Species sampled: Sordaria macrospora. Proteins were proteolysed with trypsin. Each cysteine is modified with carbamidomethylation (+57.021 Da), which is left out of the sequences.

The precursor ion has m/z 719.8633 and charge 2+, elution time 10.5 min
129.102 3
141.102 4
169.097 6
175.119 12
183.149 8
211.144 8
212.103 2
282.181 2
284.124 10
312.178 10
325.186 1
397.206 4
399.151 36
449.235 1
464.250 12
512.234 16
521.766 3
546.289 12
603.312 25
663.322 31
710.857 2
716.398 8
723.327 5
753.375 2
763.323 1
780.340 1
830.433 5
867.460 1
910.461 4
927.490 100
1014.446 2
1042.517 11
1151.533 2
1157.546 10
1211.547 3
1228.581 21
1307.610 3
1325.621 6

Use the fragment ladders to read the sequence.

The precursor at m/z 719.8633, charge 2+, has a neutral mass of 1437.712 Da.

y ions, from the C-terminus, starting at water plus a proton (19.018):
y1 175.119: +156.101 = R
y2 312.178: +137.059 = H
y3 449.235: +137.057 = H
y4 546.289: +97.054 = P
y5 603.312: +57.023 = G
y6 716.398: +113.086 = L/I
y7 830.433: +114.035 = N
y8 927.490: +97.057 = P
y9 1042.517: +115.027 = D
y10 1157.546: +115.029 = D
y11 1228.581: +71.035 = A
y12 1325.621: +97.040 = P
Final y -> MH+: 113.10 = L/I

b series, read from the N-terminus, beginning at a proton (1.007):
b2 211.144: +210.137 = a gap consistent with L/I + P
b3 282.181: +71.037 = A
b4 397.206: +115.025 = D
b5 512.234: +115.028 = D
b7 723.327: +211.093 = a gap consistent with N + P

Matched peptide: IPADDPNLGPHHR. Calculated mass: 1437.711 Da. The masses do not tell L from I, so that choice is not read from the ladders.

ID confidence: 99%
What each peak is:
927.490: y8
399.151: PADD internal
663.322: y12²⁺
603.312: y5
1228.581: y11
512.234: b5
546.289: y4
175.119: y1
464.250: y8²⁺
1042.517: y9
1157.546: y10
284.124: PAD internal
312.178: y2
716.398: y6
183.149: a2
211.144: b2
169.097: PA internal
1325.621: y12
830.433: y7
723.327: b7
141.102: PA-CO internal
910.461: y8-NH3
397.206: b4
1307.610: y12-H2O
521.766: y9²⁺
1211.547: y11-NH3
212.103: PN internal
282.181: b3
710.857: prec-H2O²⁺
325.186: PNL internal
449.235: y3